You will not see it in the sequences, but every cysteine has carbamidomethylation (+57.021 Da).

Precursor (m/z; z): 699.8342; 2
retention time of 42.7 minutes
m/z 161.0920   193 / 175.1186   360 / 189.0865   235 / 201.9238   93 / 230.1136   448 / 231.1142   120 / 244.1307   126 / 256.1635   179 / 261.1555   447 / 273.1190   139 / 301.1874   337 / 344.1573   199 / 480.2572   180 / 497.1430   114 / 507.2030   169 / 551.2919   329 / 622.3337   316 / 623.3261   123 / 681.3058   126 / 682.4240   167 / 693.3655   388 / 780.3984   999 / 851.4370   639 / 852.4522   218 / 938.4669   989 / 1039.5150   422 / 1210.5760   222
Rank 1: STGNTSASAAAYAAR
Confidence: 0.99
Other candidates: none close
PTMs: none | Error: +0.2 ppm | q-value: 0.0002 | Species: Aquifex aeolicus | Neutral mass: 1397.654 Da | Stretches of unproven order: S1-T2, G3-N4, Y12-A14
Peak identities: y8 (780.3984), y10 (938.4669), y9 (851.4370), internal ASA (230.1136), y11 (1039.5150), y7 (693.3655), y1 (175.1186), y5 (551.2919), y6 (622.3337), b2 (189.0865), y13 (1210.5760), a2 (161.0920), y4 (480.2572), internal TGN (273.1190), internal ASA M+1 (231.1142)

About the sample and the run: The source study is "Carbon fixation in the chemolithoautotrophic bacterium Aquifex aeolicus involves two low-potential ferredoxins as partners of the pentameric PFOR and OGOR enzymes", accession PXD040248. Sample source (organism): Aquifex aeolicus. Experimental condition: strain: VF5; material: cells; medium: SME mineral medium with thiosulfate under H2/CO2; time: late exponential phase; extract: total protein extract (5% SDS), S-Trap digestion. The digesting enzyme was trypsin. Note that the data were acquired on Q Exactive with HCD fragmentation.